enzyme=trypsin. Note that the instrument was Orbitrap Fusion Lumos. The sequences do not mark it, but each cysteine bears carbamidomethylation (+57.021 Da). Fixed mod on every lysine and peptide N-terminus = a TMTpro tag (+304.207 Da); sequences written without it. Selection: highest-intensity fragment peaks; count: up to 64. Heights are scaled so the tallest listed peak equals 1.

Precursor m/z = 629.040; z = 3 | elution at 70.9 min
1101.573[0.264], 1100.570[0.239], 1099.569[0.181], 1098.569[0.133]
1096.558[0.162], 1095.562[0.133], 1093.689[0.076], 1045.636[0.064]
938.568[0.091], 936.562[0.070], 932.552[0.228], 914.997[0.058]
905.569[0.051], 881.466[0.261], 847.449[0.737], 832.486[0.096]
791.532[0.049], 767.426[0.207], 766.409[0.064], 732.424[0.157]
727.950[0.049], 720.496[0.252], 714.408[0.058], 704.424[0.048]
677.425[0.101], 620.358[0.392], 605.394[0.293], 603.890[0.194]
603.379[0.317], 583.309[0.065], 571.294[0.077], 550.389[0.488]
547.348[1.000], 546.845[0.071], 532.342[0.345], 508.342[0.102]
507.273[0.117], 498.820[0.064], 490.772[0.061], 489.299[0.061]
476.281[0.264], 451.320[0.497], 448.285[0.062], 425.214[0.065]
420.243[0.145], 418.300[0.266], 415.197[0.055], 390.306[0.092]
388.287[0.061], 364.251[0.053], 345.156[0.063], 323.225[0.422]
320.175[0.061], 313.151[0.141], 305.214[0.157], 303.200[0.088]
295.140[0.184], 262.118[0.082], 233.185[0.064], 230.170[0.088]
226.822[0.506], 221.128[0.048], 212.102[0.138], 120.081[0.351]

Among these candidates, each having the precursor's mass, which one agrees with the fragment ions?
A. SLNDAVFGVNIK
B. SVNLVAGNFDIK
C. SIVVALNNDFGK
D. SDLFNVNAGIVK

It's D: SDLFNVNAGIVK. How many b and y ions does each candidate match? 1 for A, 1 for B, 2 for C and 9 for D.

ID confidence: confident
Assigned peaks: 451.320 = y1 | 550.389 = y2 | 720.496 = y4 | 791.532 = y5 | 905.569 = y6 | 507.273 = b2 | 620.358 = b3 | 767.426 = b4 | 881.466 = b5 | 364.251 = a1 | 120.081 = imm F | 305.214 = intact tag